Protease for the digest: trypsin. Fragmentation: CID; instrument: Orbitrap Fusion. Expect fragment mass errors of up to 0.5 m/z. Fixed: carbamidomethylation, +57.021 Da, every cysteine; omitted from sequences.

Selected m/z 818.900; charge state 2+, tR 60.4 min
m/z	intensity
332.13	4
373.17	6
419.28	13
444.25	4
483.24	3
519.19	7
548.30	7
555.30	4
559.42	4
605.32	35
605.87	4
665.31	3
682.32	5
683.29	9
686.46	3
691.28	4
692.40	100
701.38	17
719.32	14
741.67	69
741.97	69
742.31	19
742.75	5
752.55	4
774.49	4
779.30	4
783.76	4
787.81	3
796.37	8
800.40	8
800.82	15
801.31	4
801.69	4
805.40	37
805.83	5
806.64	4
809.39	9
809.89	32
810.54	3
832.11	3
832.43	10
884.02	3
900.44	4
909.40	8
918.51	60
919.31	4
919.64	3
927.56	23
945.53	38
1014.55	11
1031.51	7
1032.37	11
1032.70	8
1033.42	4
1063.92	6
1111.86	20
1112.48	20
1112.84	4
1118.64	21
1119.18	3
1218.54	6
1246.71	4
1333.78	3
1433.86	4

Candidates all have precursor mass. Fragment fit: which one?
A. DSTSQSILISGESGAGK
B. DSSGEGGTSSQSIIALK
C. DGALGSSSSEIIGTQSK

Option: A; peptide: DSTSQSILISGESGAGK.

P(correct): 0.99
Peak identities: y4 332.13 | b4-H2O 373.17 | y5 419.28 | b5 519.19 | y6 548.30 | y7 605.32 | a7 691.28 | y8 692.40 | b7-H2O 701.38 | b7 719.32 | y9 805.40 | precursor-H2O^2 809.89 | b8 832.43 | y10-H2O 900.44 | y10 918.51 | y10 iso1 919.31 | b9-H2O 927.56 | b9 945.53 | b10-H2O or y11-NH3 1014.55 | y11 1031.51 | b10 1032.70 | y12 1118.64 | b12 1218.54 | y13 1246.71 | y14 1333.78